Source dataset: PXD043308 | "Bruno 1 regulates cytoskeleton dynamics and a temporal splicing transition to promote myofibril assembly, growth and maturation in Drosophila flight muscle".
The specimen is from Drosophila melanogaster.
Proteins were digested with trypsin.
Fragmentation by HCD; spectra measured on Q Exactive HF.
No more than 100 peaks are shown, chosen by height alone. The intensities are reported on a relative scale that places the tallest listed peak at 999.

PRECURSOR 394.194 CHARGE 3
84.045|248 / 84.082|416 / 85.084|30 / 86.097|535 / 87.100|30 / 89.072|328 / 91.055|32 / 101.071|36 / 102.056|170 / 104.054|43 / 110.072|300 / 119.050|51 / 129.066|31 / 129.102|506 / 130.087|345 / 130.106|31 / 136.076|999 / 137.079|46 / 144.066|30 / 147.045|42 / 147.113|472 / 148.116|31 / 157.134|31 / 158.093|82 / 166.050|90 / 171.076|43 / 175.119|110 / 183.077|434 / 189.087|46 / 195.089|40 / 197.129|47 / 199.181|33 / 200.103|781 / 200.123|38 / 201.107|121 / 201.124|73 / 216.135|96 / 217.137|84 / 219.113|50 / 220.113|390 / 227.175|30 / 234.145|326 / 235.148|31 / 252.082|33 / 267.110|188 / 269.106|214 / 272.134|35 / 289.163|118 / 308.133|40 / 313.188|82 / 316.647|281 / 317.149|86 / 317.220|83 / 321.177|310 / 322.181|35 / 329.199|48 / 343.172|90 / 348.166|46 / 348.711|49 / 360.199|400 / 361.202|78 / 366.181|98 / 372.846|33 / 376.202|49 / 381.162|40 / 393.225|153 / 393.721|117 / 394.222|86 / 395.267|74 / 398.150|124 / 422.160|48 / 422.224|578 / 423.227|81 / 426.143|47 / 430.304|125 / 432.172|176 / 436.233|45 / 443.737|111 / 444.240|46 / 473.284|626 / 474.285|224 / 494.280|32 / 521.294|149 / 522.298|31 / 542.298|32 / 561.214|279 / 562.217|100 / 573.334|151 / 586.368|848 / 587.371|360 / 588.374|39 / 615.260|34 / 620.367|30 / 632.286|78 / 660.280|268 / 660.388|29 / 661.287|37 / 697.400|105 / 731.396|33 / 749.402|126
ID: YMHEVVTSSK - 0.99
Mods: none | Theoretical neutral mass: 1179.5594 Da | Bond coverage: 8 of 9 | Residues the ladder does not order: Y1-M2
Ions assigned:
* 136.076 = immonium Y
* 422.224 = y4
* 129.102 = y1-H2O
* 147.113 = y1
* 84.082 = immonium K-NH3
* 130.087 = y1-NH3
* 234.145 = y2
* 321.177 = y3
* 110.072 = immonium H
* 561.214 = b4
* 660.280 = b5
* 84.045 = immonium E-H2O
* 432.172 = b3
* 102.056 = immonium E
* 521.294 = y5
* 749.402 = y7
* 398.150 = internal MHE
* 443.737 = y8++
* 562.217 = b4 13C
* 216.135 = y2-H2O
* 423.227 = y4 13C
* 632.286 = a5
* 137.079 = immonium Y 13C
* 444.240 = y8++ 13C
* 104.054 = immonium M
* 661.287 = b5 13C
* 322.181 = y3 13C
* 731.396 = y7-H2O
* 130.106 = y1-H2O 13C
* 522.298 = y5 13C
* 235.148 = y2 13C
* 148.116 = y1 13C
* 620.367 = y6
* 85.084 = immonium K-NH3 13C